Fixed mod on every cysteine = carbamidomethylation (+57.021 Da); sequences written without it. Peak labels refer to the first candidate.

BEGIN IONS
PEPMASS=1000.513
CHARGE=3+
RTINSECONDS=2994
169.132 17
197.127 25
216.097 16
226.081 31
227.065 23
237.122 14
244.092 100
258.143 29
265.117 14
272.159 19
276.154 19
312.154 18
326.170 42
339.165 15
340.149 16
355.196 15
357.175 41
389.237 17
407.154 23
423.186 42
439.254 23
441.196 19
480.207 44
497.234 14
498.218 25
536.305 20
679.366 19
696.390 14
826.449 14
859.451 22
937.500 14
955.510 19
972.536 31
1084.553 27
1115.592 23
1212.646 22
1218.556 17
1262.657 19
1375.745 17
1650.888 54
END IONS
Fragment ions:
276.154  y_2
389.237  y_3
536.305  y_4
679.366  y_5
955.510  y_7
1084.553  y_8
1212.646  y_9
1650.888  y_13
244.092  b_2
357.175  b_3
258.143  y_2-H2O
937.500  y_7-H2O
1262.657  y_21-H2O^2+
226.081  b_2-H2O
227.065  b_2-NH3
339.165  b_3-H2O
340.149  b_3-NH3
441.196  b_4-NH3
497.234  b_5-H2O
498.218  b_5-NH3
1218.556  b_11-H2O
216.097  a_2
169.132  PV-CO internal
197.127  PV internal
237.122  TY-CO internal
265.117  TY internal
272.159  LTG internal
326.170  PVE internal
407.154  YDQ internal
439.254  LPVE internal
696.390  PVELKE internal
Hits:
1. QDLTGLTTYDQLPVELKEYIE(me)FIEK [toss-up, 40%]

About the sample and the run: organism=Flavobacterium johnsoniae UW101. Peptides were generated by digestion with trypsin. Data were collected on Orbitrap Fusion Lumos.